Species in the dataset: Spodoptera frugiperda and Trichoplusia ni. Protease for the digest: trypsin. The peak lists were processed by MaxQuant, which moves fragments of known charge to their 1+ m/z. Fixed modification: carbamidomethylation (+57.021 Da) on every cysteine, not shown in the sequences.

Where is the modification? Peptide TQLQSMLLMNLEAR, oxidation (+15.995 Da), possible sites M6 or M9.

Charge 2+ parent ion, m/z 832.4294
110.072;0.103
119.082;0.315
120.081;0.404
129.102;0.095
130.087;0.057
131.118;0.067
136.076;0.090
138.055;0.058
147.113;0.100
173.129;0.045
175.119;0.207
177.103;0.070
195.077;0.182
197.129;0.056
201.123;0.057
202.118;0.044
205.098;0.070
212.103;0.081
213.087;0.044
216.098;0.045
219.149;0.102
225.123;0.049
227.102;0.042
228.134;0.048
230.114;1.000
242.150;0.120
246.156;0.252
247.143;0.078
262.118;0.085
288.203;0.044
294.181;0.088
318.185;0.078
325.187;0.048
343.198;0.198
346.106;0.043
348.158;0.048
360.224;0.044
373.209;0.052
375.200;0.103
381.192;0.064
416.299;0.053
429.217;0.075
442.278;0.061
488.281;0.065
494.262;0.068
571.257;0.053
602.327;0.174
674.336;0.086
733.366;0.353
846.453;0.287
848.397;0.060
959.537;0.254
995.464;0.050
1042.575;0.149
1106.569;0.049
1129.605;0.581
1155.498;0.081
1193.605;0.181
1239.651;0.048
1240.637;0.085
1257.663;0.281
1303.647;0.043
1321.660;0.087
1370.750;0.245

The position is M6, as in TQLQSM(+15.99)LLMNLEAR. Evidence: y6 at 733.366, y7 at 846.453 and y8 at 959.537. Fits M6. Does not fit M9.

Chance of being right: 99%
What each peak is: 175.12 y1; 246.16 y2; 375.20 y3; 488.28 y4; 602.33 y5; 733.37 y6; 846.45 y7; 959.54 y8; 1106.57 y9; 1193.61 y10; 1321.66 y11; 230.11 b2; 343.20 b3; 1042.58 y9-64; 1129.61 y10-64; 1257.66 y11-64; 1303.65 y11-18; 1370.75 y12-64; 212.10 b2-18; 213.09 b2-17; 325.19 b3-18; 202.12 a2; 216.10 int(QS); 228.13 int(NL); 242.15 int(QL); 348.16 int(SM(+15.99)L)